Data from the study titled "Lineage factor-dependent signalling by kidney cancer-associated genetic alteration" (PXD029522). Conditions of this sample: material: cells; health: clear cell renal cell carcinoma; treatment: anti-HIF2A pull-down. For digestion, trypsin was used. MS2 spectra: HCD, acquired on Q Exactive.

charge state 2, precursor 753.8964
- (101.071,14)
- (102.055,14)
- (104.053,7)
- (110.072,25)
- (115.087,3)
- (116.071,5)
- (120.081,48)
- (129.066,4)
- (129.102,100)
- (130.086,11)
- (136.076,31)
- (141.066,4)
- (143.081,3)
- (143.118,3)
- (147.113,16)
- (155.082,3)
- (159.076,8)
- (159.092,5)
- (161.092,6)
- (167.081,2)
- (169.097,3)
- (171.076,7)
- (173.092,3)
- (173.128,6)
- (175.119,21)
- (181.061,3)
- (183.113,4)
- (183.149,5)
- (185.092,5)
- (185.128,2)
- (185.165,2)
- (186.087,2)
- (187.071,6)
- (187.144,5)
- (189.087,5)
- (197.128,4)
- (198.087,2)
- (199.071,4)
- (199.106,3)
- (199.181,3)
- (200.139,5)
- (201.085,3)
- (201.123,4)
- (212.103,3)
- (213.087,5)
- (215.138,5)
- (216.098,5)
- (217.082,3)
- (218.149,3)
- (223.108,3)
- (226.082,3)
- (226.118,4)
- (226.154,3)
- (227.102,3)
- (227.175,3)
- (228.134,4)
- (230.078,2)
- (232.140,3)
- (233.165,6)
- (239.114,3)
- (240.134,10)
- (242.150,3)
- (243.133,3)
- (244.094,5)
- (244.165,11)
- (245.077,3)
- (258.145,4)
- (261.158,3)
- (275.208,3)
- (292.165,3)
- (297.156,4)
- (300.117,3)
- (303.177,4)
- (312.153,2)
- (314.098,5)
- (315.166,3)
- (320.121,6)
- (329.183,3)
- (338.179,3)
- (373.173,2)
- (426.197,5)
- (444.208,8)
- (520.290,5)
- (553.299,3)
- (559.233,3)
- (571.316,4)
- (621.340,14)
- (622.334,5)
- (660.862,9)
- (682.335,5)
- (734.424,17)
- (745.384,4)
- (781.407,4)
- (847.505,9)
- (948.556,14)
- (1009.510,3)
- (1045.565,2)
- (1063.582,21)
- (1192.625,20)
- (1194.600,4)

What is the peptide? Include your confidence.
GEKEDTLLTTMLR
Confidence in the match: 0.99
Runners-up: none

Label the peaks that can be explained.
imm E (102.055) | imm M (104.053) | a2 (159.076) | y1 (175.119) | b2 (187.071) | b3-H2O (297.156) | b3 (315.166) | internal-KED (373.173) | b4-H2O (426.197) | b4 (444.208) | y4 (520.290) | b5 (559.233) | y5 (621.340) | y11++ (660.862) | y6 (734.424) | precursor-NH3++ (745.384) | y7 (847.505) | y8 (948.556) | y9-H2O (1045.565) | y9 (1063.582) | y10 (1192.625)

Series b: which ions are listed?
b2, b3, b4 and b5.

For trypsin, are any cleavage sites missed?
Yes: after K3 (1 in all).

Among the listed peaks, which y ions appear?
y1, y4, y5, y6, y7, y8, y9, y10 and y11.

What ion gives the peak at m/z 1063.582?
The identity of the m/z 1063.582 peak is y9: the last 9 residues (DTLLTTMLR), charge 1+.